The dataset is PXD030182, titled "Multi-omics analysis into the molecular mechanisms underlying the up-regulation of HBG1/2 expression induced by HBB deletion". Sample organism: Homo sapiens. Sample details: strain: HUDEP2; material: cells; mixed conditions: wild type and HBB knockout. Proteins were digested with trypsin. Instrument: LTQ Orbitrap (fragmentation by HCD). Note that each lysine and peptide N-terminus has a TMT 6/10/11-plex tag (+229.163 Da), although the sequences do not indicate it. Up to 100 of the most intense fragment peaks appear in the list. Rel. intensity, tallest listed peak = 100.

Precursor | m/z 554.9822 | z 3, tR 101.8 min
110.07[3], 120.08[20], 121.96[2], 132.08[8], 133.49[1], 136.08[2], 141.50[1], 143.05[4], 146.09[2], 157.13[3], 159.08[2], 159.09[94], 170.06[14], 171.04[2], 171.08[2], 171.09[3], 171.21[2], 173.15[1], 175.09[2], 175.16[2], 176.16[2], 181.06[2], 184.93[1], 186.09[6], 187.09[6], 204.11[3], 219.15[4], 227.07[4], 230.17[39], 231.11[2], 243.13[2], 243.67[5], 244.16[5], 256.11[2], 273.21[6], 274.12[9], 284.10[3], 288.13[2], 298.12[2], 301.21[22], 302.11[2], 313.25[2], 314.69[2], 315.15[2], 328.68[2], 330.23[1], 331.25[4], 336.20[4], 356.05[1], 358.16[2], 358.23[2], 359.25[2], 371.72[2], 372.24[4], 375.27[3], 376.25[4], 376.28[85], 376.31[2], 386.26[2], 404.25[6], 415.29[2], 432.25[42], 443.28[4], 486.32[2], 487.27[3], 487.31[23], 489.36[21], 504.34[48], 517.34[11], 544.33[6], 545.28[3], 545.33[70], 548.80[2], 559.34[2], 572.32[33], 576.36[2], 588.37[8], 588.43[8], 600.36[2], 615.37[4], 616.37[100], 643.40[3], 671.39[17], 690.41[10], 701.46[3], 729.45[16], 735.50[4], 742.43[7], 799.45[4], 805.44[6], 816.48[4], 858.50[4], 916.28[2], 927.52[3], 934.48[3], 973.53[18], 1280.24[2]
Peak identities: 376.28 y1 +K, 504.34 y2 +Q, 690.41 y3 +W, 805.44 y4 +D, 934.48 y5 +E, 301.21 b1 +A, 432.25 b2 +M, 545.33 b3 +L, 616.37 b4 +A, 729.45 b5 +I, 858.50 b6 +E, 973.53 b7 +D, 359.25 y1-NH3, 486.32 y2-H2O, 487.31 y2-NH3, 244.16 y2-NH3++, 273.21 a1, 404.25 a2, 517.34 a3, 588.37 a4, 701.46 a5, 243.13 int(IE), 274.12 int(DW-CO), 302.11 int(DW), 315.15 int(WQ), 358.16 int(IED), 159.09 imm(W), 230.17 intact tag
Possible identities: {"AMLAIEDWQK": "99%"}
Modifications: only the fixed ones
Chemical formula: C70[13C]8H125N15[15N]2O20S
Theoretical neutral mass: 1661.9217 Da
Precursor error: +1.9 ppm
Bonds covered: 9 of 9
Precursor neutral mass: 1661.925 Da